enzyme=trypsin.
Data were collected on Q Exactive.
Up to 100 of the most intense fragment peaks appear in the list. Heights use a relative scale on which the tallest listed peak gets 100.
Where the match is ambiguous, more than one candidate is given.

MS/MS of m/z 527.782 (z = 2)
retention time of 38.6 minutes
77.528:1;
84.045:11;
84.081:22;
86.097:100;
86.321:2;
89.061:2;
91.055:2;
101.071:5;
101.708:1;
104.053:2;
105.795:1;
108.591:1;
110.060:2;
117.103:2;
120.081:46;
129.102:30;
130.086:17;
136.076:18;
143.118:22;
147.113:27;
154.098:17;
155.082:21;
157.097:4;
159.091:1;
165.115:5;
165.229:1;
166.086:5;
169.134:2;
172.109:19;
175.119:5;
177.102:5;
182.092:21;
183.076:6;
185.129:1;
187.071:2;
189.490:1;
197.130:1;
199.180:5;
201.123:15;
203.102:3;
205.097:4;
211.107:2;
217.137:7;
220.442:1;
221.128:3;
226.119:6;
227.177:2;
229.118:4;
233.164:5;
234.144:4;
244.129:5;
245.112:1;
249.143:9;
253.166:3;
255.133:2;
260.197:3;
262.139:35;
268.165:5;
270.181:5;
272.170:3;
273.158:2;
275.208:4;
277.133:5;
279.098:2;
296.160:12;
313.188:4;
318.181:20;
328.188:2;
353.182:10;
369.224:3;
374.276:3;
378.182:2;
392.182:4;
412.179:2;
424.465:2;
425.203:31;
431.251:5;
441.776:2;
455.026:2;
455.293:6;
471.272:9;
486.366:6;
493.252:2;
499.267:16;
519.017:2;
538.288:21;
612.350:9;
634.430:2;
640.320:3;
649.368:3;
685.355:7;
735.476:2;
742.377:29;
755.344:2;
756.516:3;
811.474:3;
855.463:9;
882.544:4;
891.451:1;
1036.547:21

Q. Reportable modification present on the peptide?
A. No, none to report.

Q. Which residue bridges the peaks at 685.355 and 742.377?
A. Taking the difference yields 57.022, in agreement with glycine (G), residue mass 57.021.

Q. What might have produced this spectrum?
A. QALGFLYDK
Conf.: 99%
Next best: n/a

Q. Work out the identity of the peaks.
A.
imm. Q-17	84.045
imm. K-17	84.081
imm. L/I	86.097
a1	101.071
imm. F	120.081
y1-18	129.102
y1-17	130.086
imm. Y	136.076
y1	147.113
a2	172.109
internal-GF-28	177.102
b2-18	182.092
b2-17	183.076
internal-AL	185.129
internal-GF	205.097
y2-18	244.129
y2-17	245.112
y2	262.139
internal-YD	279.098
b3-17	296.160
b3	313.188
internal-LGF	318.181
b4-17	353.182
internal-LYD	392.182
y3	425.203
b5-18	499.267
y4	538.288
b6-18	612.350
y5	685.355
y6	742.377
y7	855.463